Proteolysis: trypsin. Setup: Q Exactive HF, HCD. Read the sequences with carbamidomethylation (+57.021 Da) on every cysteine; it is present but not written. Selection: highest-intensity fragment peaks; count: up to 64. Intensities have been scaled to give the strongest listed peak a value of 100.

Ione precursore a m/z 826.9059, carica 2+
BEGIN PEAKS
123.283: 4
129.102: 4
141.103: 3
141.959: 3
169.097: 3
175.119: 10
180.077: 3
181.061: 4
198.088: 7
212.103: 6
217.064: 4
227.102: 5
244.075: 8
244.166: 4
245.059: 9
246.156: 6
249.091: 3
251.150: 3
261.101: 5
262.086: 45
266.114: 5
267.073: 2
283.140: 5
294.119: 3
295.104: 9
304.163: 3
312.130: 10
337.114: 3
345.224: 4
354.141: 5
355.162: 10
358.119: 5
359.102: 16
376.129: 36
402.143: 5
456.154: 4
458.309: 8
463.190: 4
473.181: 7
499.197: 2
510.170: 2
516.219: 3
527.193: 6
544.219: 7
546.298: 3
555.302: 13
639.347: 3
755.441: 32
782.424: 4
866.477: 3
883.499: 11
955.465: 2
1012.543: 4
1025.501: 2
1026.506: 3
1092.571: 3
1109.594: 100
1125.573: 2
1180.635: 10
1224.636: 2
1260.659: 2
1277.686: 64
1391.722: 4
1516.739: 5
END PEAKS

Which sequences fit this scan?
M[Oxidation]NNPAPEQPAELVAR 99%

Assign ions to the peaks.
int. PA-CO: 141.103
int. PA: 169.097
y1+: 175.119
b2-CH4SO+: 198.088
int. NP: 212.103
int. PE: 227.102
b2-H2O+: 244.075
b2-NH3+: 245.059
y2+: 246.156
b2+: 262.086
int. NPA: 283.140
b3-CH4SO+: 312.130
y3+: 345.224
int. PEQ: 355.162
b3-H2O+: 358.119
b3-NH3+: 359.102
b3+: 376.129
b4-NH3+: 456.154
y4+: 458.309
b4+: 473.181
a5+: 516.219
b5-NH3+: 527.193
b5+: 544.219
y10-H2O++: 546.298
y10++: 555.302
y12++: 639.347
y7+: 755.441
y8-NH3+: 866.477
y8+: 883.499
y9+: 1012.543
y10-NH3+: 1092.571
y10+: 1109.594
y11+: 1180.635
y12-NH3+: 1260.659
y12+: 1277.686
y13+: 1391.722

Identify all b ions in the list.
b2, b3, b4 and b5.

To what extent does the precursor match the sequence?
Expected m/z 826.9067; deviation -0.9 ppm.

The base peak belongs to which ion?
At m/z 1109.594 the ion is y10+, which denotes the last 10 residues (PEQPAELVAR), charge 1+.